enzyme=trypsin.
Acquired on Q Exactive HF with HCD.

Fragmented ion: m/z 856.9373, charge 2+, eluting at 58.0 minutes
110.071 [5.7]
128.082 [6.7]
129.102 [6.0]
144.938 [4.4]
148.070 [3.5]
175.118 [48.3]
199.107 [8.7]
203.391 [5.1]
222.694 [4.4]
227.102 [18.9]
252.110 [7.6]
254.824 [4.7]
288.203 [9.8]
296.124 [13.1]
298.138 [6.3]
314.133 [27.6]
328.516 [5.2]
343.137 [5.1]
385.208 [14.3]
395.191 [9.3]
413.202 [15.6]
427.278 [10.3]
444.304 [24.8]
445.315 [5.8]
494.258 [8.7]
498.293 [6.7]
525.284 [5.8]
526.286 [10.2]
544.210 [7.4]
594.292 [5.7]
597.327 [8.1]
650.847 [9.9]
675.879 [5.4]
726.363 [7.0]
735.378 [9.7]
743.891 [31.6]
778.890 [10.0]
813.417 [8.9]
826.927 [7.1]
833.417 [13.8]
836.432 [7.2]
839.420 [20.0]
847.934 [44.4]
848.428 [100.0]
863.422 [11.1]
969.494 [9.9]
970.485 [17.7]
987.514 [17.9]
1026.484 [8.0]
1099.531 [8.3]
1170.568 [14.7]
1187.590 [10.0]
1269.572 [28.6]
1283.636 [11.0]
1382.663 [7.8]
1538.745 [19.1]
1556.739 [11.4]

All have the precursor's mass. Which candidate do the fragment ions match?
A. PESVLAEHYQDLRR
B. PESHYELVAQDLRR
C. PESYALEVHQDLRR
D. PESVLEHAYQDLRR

The answer is PESVLAEHYQDLRR, option A.

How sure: 99%
Assignments: 175.118 [y1], 444.304 [y3], 987.514 [y7], 494.258 [y7(2+)], 1187.590 [y9], 594.292 [y9(2+)], 650.847 [y10(2+)], 743.891 [y12(2+)], 227.102 [b2], 314.133 [b3], 413.202 [b4], 526.286 [b5], 597.327 [b6], 726.363 [b7], 863.422 [b8], 1026.484 [b9], 1269.572 [b11], 1382.663 [b12], 1538.745 [b13], 427.278 [y3-NH3], 833.417 [y6-NH3], 969.494 [y7-H2O], 970.485 [y7-NH3], 1099.531 [y8-NH3], 1170.568 [y9-NH3], 1283.636 [y10-NH3], 735.378 [y12-NH3(2+)], 296.124 [b3-H2O], 395.191 [b4-H2O], 199.107 [a2], 385.208 [a4], 498.293 [a5], 847.934 [prec-H2O(2+)], 848.428 [prec-NH3(2+)], 544.210 [HYQD internal], 110.071 [imm(H)]